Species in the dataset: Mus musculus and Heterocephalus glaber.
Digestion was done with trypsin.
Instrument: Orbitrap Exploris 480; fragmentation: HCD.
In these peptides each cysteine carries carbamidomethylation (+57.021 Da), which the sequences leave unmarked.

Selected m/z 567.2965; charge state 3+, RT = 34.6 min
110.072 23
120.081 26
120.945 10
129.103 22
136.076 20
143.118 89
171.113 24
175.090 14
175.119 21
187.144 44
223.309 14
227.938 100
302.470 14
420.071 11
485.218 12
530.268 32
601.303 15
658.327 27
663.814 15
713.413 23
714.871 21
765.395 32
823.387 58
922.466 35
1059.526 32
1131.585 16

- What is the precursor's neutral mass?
  1698.868 Da, from (m/z − 1.00728) × 3.

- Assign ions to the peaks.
  175.119	y(1)
823.387	y(7)
922.466	y(8)
1059.526	y(9)
530.268	y(9)(2+)
601.303	y(11)(2+)
658.327	y(12)(2+)
714.871	y(13)(2+)
765.395	y(14)(2+)
171.113	b(2)
143.118	a(2)
110.072	immonium H
136.076	immonium Y

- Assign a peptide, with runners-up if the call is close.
  GITINAAHVEYSTPAR (prob. 99%)

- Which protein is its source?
  Elongation factor Tu, mitochondrial (GW7_14892, G5BRD5, Heterocephalus glaber), residues 105 to 120; the same sequence is also encoded elsewhere (other genes: 1).

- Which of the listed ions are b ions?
  b2.